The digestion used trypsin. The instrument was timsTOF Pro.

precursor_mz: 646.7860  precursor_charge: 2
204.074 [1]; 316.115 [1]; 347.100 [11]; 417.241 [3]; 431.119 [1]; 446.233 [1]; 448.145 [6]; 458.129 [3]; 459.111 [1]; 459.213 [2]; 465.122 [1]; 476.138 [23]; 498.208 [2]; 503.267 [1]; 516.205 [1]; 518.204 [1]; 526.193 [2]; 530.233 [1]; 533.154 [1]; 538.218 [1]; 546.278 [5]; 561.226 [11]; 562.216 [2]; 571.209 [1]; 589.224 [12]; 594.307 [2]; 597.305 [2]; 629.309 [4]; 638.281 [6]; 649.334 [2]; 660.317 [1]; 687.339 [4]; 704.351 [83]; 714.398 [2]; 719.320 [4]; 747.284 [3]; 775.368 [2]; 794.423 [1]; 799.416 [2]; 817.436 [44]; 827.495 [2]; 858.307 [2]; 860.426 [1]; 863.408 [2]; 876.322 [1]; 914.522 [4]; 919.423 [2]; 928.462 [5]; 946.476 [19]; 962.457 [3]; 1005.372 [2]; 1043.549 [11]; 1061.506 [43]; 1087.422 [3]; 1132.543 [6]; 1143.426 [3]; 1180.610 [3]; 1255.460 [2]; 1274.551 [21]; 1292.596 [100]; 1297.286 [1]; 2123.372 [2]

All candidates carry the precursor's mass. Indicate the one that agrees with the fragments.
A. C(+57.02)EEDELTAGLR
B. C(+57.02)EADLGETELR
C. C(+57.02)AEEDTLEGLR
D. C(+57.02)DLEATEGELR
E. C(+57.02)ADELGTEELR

Choice E (C(+57.02)ADELGTEELR). Matched ions (b and y): 2 for A, 7 for B, 3 for C, 5 for D and 12 for E.

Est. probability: 0.99
What each peak is:
mz,ion
347.100,b(3)
417.241,y(3)
448.145,a(4)
458.129,b(4)-H2O
476.138,b(4)
546.278,y(4)
561.226,a(5)
571.209,b(5)-H2O
589.224,b(5)
629.309,y(5)-H2O
638.281,precursor-NH3++
704.351,y(6)
747.284,b(7)
799.416,y(7)-H2O
817.436,y(7)
876.322,b(8)
928.462,y(8)-H2O
946.476,y(8)
1005.372,b(9)
1061.506,y(9)
1132.543,y(10)